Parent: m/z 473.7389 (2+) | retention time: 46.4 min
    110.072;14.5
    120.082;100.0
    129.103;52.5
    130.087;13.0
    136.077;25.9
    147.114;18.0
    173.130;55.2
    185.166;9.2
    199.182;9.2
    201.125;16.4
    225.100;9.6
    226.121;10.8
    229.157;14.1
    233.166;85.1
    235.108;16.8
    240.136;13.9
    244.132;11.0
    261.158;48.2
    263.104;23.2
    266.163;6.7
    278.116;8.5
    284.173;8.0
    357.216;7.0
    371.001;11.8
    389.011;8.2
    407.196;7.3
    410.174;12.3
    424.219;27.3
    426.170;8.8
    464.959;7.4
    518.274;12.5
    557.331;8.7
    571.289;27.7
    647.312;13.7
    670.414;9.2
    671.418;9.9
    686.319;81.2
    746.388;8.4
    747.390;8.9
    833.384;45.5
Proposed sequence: LFDFYNK
Confidence: high, 99%
Calculated mass: 945.4596 Da | Precursor error: +3.8 ppm | Matched intensity: 69% | Bond coverage: 6 of 6 | Precursor neutral mass: 945.463 Da | Residues whose order the peaks leave open: none
Peak identities:
147.114 → y1
424.219 → y3
571.289 → y4
833.384 → y6
261.158 → b2
686.319 → b5
129.103 → y1-H2O
130.087 → y1-NH3
244.132 → y2-NH3
407.196 → y3-NH3
233.166 → a2
235.108 → int FD-CO
263.104 → int FD
278.116 → int YN
410.174 → int FDF
426.170 → int DFY
120.082 → immonium F
136.077 → immonium Y
Probably mixed in: SLEKVLVEFSHK (3+), giving b2 201.125, y2 284.173, y4 518.274, b5 557.331, y5 647.312, b6 670.414, y6 746.388

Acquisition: Organism of origin: Homo sapiens. The experiment used HCD for fragmentation.